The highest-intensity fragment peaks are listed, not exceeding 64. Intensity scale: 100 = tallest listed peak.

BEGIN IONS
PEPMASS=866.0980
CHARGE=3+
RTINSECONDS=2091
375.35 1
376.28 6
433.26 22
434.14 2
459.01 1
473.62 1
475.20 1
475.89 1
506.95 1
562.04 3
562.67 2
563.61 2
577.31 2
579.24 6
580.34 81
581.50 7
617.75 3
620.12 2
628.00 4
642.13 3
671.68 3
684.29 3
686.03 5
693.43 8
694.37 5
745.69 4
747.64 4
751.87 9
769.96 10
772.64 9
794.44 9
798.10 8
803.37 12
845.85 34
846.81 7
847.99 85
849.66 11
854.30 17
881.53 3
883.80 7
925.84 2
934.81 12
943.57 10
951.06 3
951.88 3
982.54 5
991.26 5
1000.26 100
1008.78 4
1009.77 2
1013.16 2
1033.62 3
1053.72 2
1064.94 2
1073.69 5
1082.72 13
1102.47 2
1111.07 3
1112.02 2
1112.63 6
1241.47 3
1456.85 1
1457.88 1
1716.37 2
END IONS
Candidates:
  (tmt)-GTLSDS(ph)EIETNSATSTIFGK(tmt) (confidence 0.60)
  (tmt)-GTLS(ph)DSEIETNSATSTIFGK(tmt) (confidence 0.35)
The site of the modification is ambiguous.
Source protein: MAP kinase-activating death domain protein (MADD, Q8WXG6)
Residues: 1236-1255
Taxon: Homo sapiens
Observed mass: 2595.272 Da
Assignments under the best match: 376.28 y1+; 433.26 y2+; 434.14 y2+ isotope; 580.34 y3+; 581.50 y3+ isotope; 628.00 y10++; 693.43 y4+; 694.37 y4+ isotope; 772.64 b12++; 794.44 y5+; 849.66 b14-H2O++; 881.53 y6+; 943.57 b16-H2O++; 982.54 y7+; 1000.26 b17-H2O++; 1033.62 b18-H3PO4++; 1053.72 y8+; 1073.69 b18-H2O++; 1082.72 b18++; 1111.07 b19++; 1112.63 b8+; 1241.47 b9+

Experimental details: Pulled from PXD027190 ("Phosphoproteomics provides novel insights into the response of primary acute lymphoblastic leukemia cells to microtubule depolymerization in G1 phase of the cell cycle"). The origin of the sample is Homo sapiens. The study asks which protein expression and phosphorylation changes follow microtubule depolymerization by vincristine in G1-phase primary acute lymphoblastic leukemia cells. Elutriated G1 cells were treated with vehicle or vincristine for 12 h, with or without palbociclib pretreatment to block death induction, in biological triplicate and measured by TMT-multiplexed phosphoproteomics and total proteomics. Recorded for this sample: strain: ALL-5 primary acute lymphoblastic leukemia cells; material: cells (G1 phase, elutriated); health: acute lymphoblastic leukemia; medium: Iscove's Modified Dulbecco's Medium with supplements; extract: phosphopeptide enriched (TiO2 and Fe-NTA). Digestion: trypsin. Spectra from Orbitrap Fusion Lumos. MS2 resolution: low (0.5 m/z tolerance).